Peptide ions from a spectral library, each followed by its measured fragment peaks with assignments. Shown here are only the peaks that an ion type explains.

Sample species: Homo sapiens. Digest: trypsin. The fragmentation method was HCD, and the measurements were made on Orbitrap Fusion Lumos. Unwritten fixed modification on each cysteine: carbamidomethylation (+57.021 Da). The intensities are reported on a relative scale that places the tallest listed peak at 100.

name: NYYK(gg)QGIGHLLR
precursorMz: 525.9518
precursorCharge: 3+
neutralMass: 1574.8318
productMz: [136.075, 175.119, 250.119, 278.115, 288.206, 298.187, 401.288, 438.760, 487.936, 538.347, 568.336, 595.368, 641.356, 649.873, 731.406, 765.475, 893.536]
y: [89, 11, 100, 20, 18, 17, 24, 18, 18, 15, 48, 74, 14, 56, 31, 60, 46]
label: ["imm. Y", "y(1)", "a(2)", "b(2)", "y(2)", "y(5) 2+", "y(3)", "y(8)-NH3 2+", "y(11) 3+", "y(4)", "y(9) 2+", "y(5)", "y(10)-NH3 2+", "y(10) 2+", "y(11) 2+", "y(7)", "y(8)"]
P(correct): 99%

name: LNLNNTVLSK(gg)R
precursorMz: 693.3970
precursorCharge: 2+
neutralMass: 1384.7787
productMz: [175.118, 228.134, 504.288, 579.839, 617.374, 716.441, 817.494, 914.511, 931.533, 1028.552, 1045.574, 1158.657]
y: [18, 100, 28, 23, 63, 48, 49, 16, 63, 22, 71, 29]
label: ["y(1)", "b(2)", "y(3)", "y(9) 2+", "y(4)", "y(5)", "y(6)", "y(7)-NH3", "y(7)", "y(8)-NH3", "y(8)", "y(9)"]
P(correct): 99%